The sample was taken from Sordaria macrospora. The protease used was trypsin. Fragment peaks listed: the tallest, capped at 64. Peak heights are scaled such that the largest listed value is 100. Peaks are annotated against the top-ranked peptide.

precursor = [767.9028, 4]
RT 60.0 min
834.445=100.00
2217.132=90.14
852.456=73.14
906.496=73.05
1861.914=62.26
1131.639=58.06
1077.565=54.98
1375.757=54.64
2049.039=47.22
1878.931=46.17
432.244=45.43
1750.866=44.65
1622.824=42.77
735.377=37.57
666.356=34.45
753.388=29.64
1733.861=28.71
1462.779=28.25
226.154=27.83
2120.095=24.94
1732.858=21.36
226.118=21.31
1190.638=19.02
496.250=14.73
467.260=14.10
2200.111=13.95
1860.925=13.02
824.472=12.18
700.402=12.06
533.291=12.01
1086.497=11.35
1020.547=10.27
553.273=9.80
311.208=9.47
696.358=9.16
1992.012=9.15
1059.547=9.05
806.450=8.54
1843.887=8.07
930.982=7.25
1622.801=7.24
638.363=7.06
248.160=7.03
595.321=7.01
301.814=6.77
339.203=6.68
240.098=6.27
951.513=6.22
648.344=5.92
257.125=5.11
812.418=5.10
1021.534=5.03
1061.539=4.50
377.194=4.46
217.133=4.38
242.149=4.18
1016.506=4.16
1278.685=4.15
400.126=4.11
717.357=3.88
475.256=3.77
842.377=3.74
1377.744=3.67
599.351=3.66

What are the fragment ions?
y2: 248.160
y4: 432.244
y5: 533.291
y6: 696.358
y8: 906.496
y10: 1131.639
y11: 1278.685
y12: 1375.757
y13: 1462.779
y14: 1622.824
y15: 1750.866
y16: 1878.931
y17: 1992.012
y18: 2049.039
y19: 2120.095
y20: 2217.132
b5: 496.250
b6: 553.273
b7: 666.356
b8: 753.388
b8²⁺: 377.194
b9: 852.456
b10²⁺: 475.256
b11: 1020.547
b12: 1077.565
b13: 1190.638
y15-H2O: 1732.858
y15-NH3: 1733.861
y16-H2O: 1860.925
y16-NH3: 1861.914
y16-H2O²⁺: 930.982
y18-NH3²⁺: 1016.506
y20-NH3: 2200.111
b7-H2O: 648.344
b8-H2O: 735.377
b9-H2O: 834.445
b12-H2O: 1059.547
a7: 638.363
internal PAG: 226.118
internal PK: 226.154
internal LQ: 242.149
internal QQ: 257.125
internal PAGL: 339.203
internal PAGLQ: 467.260
internal PAGLQQ: 595.321
internal PKPLY: 599.351
internal PKPLYT: 700.402

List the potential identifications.
TGTVHGISVPAGLQQC(+57.02)SPFPKPLYTPSTK
Chance of being right: 0.99
Lower-ranked matches: nothing close